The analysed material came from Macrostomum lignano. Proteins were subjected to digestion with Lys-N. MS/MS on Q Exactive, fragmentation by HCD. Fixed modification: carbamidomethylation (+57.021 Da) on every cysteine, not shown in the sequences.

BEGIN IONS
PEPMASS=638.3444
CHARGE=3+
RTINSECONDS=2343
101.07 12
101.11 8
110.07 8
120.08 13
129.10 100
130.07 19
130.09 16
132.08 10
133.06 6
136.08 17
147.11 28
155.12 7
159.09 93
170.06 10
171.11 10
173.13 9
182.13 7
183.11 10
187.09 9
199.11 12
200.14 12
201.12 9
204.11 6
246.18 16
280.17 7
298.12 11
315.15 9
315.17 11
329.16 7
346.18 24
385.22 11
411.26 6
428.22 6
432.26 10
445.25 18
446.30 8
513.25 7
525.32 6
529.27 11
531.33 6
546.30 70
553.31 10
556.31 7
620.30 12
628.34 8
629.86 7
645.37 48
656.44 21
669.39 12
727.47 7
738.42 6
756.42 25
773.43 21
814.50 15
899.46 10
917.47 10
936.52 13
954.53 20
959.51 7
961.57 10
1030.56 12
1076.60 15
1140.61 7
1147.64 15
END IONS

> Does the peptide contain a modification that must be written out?
None to report.

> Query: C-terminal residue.
N, asparagine.

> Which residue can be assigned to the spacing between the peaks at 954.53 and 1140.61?
Measured gap 186.08 versus residue mass 186.08: a match to tryptophan (W).

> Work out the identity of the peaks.
133.06 y1 +N, 346.18 y3 +GR, 445.25 y4 +V, 546.30 y5 +T, 645.37 y6 +V, 773.43 y7 +Q, 959.51 y8 +W, 556.31 b5, 669.39 b6 +L, 756.42 b7 +S, 954.53 b9 +PT, 1140.61 b10 +W, 329.16 y3-NH3, 529.27 y5-NH3, 628.34 y6-NH3, 738.42 b7-H2O, 936.52 b9-H2O, 101.11 a1, 171.11 internal PT-CO, 173.13 internal LS-CO, 183.11 internal LS-H2O, 199.11 internal PT, 201.12 internal LS, 315.15 internal WQ, 513.25 internal PTWQ, 101.07 Q immonium, 159.09 W immonium

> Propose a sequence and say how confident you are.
{"KLDAQLSPTWQVTVGRN": "90%"}

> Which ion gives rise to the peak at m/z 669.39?
The identity of the m/z 669.39 peak is b6: the first 6 residues (KLDAQL), charge 1+.

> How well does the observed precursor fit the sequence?
Calc. m/z 638.3462, error -2.8 ppm.

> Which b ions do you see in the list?
b5, b6, b7, b9 and b10.

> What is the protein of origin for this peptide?
Dynein light chain (A0A1I8FXY0), residues 111 to 127 (not unique: other genes encoding it, 3).